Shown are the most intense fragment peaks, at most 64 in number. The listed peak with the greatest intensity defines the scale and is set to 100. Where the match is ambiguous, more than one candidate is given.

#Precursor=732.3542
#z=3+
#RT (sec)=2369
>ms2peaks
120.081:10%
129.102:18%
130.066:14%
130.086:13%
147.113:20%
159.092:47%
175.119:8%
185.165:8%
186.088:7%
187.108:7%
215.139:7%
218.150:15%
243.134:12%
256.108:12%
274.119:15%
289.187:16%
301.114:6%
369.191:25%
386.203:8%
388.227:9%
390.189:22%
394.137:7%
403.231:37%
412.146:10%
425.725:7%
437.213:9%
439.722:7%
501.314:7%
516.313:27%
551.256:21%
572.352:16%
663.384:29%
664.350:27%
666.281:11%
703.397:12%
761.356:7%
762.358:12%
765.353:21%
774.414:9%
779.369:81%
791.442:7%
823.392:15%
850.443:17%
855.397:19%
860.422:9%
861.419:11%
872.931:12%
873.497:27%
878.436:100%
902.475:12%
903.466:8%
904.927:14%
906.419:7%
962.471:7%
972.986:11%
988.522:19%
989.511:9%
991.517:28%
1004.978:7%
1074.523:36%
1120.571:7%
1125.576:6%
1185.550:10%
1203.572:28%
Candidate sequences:
- WSLVGEHNM[Oxidation]HN[Deamidated]GLMAIAAAR - confident, 99%
Mods: oxidation on M9 and deamidation on N11
Elemental formula: C94H147N29O28S2
Monoisotopic mass: 2194.0412 Da
Protein match: UDP-N-acetylmuramate--L-alanyl-gamma-D-glutamyl-meso-2,6-diaminoheptandioate ligase (mpl, P37773)
Location: 273-292
Protein's organism: Escherichia coli
Observed mass: 2194.041 Da
Peaks accounted for: imm. W at 159.092 | y9 at 873.497 | b3-18 at 369.191 | y10 at 988.522 | y16^2+ at 855.397 | y6 at 572.352 | y16-64^2+ at 823.392 | b2 at 274.119 | y17^2+ at 904.927 | y7 at 703.397 | y14^2+ at 762.358 | b2-18 at 256.108 | y17-64^2+ at 872.931 | y19-64^2+ at 972.986 | y4 at 388.227 | y1 at 175.119 | y5 at 501.314 | y19^2+ at 1004.978 | b8-17 at 906.419 | y11 at 1125.576

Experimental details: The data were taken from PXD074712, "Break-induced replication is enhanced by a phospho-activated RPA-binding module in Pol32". Species listed for the study: Escherichia coli and Saccharomyces cerevisiae. Sample conditions: material: recombinant Trx-Pol32 RBM (aa 248-264) fusion protein expressed in E. coli; treatment: in vitro kinase reaction with TAP-tagged Cdc7. The enzyme used for digestion was trypsin. For these measurements the instrument was Orbitrap Exploris 480 and fragmentation was done by HCD.